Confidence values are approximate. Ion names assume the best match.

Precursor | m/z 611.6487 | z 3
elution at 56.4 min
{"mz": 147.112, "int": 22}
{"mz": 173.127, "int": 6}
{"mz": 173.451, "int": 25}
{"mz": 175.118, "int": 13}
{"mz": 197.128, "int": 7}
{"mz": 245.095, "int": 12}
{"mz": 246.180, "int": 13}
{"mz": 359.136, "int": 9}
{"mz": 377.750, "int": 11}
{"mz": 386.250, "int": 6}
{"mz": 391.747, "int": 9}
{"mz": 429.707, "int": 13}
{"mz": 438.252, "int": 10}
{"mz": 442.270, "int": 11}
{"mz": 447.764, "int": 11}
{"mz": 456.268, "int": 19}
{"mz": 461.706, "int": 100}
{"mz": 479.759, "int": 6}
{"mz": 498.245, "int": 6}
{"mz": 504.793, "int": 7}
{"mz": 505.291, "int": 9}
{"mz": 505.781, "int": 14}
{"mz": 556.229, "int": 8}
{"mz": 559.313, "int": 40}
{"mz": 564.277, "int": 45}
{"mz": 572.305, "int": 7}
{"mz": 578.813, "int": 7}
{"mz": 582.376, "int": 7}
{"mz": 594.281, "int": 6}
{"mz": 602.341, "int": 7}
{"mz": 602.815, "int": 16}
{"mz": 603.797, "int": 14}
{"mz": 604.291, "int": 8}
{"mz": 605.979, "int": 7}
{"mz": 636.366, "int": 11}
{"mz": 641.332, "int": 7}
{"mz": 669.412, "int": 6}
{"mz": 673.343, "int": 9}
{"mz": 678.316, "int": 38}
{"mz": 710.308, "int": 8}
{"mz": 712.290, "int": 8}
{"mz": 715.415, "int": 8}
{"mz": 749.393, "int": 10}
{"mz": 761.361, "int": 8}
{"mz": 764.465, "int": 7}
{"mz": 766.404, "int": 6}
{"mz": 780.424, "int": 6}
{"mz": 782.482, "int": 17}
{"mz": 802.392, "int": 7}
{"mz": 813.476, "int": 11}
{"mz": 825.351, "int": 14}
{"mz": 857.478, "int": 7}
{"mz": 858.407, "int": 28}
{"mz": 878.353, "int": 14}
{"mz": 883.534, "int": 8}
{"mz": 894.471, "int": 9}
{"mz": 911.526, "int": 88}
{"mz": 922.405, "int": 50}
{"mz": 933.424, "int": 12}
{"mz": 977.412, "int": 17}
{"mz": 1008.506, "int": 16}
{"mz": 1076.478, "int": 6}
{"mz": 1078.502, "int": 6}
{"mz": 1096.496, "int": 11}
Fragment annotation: 175.118 -> y1; 564.277 -> y4; 678.316 -> y5; 825.351 -> y6; 922.405 -> y7; 461.706 -> y7 2+; 802.392 -> y13 2+; 386.250 -> b3; 582.376 -> b5; 669.412 -> b6; 782.482 -> b7; 391.747 -> b7 2+; 911.526 -> b8; 456.268 -> b8 2+; 504.793 -> b9 2+; 858.407 -> y7-CH4SO; 429.707 -> y7-CH4SO 2+; 764.465 -> b7-H2O; 883.534 -> a8; 605.979 -> precursor-NH3 3+; 197.128 -> int PV; 245.095 -> int PM[Oxidation]; 359.136 -> int PM[Oxidation]N; 505.291 -> b9 2+ iso1
Matches:
- TKRPVSLEPM[Oxidation]NPYER (firm)
PTMs: oxidation on M10
Monoisotopic mass: 1831.9251 Da
Precursor error: -0.4 ppm
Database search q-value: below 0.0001
Precursor neutral mass: 1831.924 Da

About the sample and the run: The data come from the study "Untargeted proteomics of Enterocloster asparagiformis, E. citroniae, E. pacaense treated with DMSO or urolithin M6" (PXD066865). Recorded for this sample: material: cell lysate; treatment: vehicle (DMSO); time: 4 h. Enzyme used for proteolysis: trypsin. The instrument used was Orbitrap Fusion.